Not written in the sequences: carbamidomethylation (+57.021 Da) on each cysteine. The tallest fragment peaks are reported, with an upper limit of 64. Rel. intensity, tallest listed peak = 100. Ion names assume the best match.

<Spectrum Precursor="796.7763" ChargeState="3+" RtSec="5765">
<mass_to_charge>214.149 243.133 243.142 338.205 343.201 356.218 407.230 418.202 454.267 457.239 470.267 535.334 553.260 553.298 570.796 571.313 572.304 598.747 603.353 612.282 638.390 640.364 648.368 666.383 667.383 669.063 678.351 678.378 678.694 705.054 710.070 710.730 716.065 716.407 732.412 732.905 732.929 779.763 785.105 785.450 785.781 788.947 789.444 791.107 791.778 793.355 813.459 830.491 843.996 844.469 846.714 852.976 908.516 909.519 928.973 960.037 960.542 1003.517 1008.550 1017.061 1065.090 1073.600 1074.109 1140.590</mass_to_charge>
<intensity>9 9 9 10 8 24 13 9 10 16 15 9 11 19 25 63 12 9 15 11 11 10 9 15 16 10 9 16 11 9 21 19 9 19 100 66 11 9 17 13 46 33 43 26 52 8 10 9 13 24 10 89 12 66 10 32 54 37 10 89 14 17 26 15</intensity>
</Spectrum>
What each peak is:
y6: 678.351
y9 +PDL: 1003.517
y10 +H: 1140.590
y10^2: 570.796
y13^2 +PLL: 732.412
y14^2 +L: 788.947
y15^2 +Q: 852.976
y16^2 +I: 909.519
y17^2 +T: 960.037
y18^2 +N: 1017.061
y18^3: 678.378
y19^2 +L: 1073.600
b2 +EI: 243.133
b3 +L: 356.218
b4 +N: 470.267
b5 +T: 571.313
y4-17: 457.239
y15-17^2: 844.469
y18-17^2: 1008.550
y19-17^2: 1065.090
b3-18: 338.205
b5-18: 553.298
b6-18: 666.383
b8-17: 908.516
b13-18^2: 732.929
p-17^3: 791.107
y14^2 iso1: 789.444
y17^2 iso1: 960.542
y19^2 iso1: 1074.109
Likeliest peptide: EILNTIQLPLLHPDLFGDLAR, probability 90%
Elemental formula: C110H178N28O31 | Mass error: -5.9 ppm | Bonds covered: 10 of 20 | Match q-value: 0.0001 | Observed mass: 2387.307 Da

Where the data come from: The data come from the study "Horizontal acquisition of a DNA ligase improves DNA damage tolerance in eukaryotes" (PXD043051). Taxon: Adineta vaga. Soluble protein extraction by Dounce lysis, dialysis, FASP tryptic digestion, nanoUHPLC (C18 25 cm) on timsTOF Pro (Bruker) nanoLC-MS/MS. Protease used: trypsin. Tandem mass spectra were obtained on timsTOF Pro.